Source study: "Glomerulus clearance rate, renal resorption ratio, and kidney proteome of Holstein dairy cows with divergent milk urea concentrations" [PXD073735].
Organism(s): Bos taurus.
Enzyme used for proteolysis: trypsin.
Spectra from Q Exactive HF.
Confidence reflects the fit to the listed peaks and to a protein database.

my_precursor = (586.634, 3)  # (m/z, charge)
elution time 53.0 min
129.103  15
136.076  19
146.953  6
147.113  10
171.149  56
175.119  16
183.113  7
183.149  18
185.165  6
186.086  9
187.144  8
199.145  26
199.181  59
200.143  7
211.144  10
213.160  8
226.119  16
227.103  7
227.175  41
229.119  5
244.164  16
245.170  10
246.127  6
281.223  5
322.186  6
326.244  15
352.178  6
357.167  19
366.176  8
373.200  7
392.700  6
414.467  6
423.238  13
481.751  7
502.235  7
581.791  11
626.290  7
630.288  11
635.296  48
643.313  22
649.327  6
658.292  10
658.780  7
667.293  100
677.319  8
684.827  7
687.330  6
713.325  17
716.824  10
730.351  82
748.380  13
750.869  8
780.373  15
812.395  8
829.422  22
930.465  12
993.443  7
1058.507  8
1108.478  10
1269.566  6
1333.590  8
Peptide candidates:
  VVPLGSM[Oxidation]QTVSGYTFR - 99%
Modifications: oxidation on M7; Theoretical neutral mass: 1756.8818 Da; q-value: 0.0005; Species: Bos taurus
Fragment assignments: 175.119 [y1+], 322.186 [y2+], 423.238 [y3+], 643.313 [y5+], 730.351 [y6+], 829.422 [y7+], 930.465 [y8+], 1058.507 [y9+], 780.373 [y14++], 199.145 [b2+], 626.290 [y5-NH3+], 713.325 [y6-NH3+], 357.167 [y6-NH3++], 812.395 [y7-NH3+], 748.380 [y14-CH4SO++], 171.149 [a2+], 502.235 [int PLGSM[Oxidation]], 630.288 [int PLGSM[Oxidation]Q], 136.076 [imm Y]